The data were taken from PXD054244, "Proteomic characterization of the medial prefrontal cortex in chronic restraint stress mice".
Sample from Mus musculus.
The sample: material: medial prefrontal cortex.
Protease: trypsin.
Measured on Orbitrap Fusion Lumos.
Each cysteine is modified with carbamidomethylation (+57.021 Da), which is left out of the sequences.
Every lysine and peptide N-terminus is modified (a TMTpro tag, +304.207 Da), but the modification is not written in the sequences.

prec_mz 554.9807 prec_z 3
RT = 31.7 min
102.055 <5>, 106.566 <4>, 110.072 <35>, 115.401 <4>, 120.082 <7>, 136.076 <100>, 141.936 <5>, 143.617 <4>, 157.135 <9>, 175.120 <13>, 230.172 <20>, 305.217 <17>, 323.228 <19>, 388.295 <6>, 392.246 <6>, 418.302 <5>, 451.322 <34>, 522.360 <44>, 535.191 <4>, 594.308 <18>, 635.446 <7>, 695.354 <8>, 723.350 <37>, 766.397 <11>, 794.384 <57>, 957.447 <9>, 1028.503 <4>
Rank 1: SSDEAYAIAK
Chance of being right: 0.99
Mods: only the fixed ones
Molecular formula: C61[13C]14H121N13[15N]4O24
Cleavages seen: 8 of 9
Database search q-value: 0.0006
Source protein: Succinate--CoA ligase [ADP-forming] subunit beta, mitochondrial (Sucla2, Q9Z2I9)
Location: 79-88
Taxon: Mus musculus
Explained peaks: 102.06 -> imm. E, 136.08 -> imm. Y, 305.22 -> cleaved tag, 392.25 -> b1, 451.32 -> y1, 522.36 -> y2, 594.31 -> b3, 635.45 -> y3, 695.35 -> a4, 723.35 -> b4, 766.40 -> a5, 794.38 -> b5, 957.45 -> b6, 1028.50 -> b7